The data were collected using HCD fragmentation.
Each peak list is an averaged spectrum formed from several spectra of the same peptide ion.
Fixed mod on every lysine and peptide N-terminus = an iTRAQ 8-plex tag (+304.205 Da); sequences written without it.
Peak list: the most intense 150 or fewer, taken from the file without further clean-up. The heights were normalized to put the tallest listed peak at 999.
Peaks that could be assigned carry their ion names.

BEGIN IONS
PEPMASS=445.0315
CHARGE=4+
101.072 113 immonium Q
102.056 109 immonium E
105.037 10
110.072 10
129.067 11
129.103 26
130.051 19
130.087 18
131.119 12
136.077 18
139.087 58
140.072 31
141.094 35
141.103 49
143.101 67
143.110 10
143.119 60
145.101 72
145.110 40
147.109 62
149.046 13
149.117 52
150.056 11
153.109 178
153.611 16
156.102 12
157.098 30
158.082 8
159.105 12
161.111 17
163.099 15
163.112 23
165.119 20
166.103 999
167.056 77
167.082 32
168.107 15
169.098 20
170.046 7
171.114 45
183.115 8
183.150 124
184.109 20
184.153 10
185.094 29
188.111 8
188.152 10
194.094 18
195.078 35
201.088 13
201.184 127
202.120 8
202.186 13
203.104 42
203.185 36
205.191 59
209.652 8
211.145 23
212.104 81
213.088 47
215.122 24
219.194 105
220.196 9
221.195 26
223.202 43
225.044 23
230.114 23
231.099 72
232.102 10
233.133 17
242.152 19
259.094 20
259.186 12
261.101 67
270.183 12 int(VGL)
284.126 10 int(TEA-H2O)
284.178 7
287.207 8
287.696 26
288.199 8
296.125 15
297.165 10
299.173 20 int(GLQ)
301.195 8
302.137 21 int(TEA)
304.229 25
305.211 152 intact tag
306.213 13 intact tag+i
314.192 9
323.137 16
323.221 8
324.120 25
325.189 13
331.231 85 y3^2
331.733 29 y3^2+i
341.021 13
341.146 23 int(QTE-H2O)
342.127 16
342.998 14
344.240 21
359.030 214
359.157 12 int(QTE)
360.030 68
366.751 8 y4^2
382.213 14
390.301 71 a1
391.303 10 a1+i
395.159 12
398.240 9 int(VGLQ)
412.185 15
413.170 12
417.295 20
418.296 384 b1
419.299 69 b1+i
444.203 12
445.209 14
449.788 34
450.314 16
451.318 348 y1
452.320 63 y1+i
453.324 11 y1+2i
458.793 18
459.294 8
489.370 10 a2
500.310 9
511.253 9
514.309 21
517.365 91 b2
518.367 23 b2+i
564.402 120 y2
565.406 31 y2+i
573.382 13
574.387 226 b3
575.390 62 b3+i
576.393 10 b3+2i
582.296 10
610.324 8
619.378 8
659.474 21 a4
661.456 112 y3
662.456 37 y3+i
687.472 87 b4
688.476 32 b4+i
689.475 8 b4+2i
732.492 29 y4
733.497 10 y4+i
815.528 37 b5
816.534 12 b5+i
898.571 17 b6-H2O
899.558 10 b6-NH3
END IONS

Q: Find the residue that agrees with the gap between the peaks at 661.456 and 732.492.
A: The spacing comes out at 71.036. That corresponds to alanine (A), residue mass 71.037.

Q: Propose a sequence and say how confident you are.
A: IVGLQTEAPLK (confidence 0.99)

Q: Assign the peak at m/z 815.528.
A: The annotation at m/z 815.528 is b5, which stands for the first 5 residues (IVGLQ), charge 1+.

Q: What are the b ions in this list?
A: b1, b2, b3, b4 and b5.

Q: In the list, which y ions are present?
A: y1, y2, y3 and y4.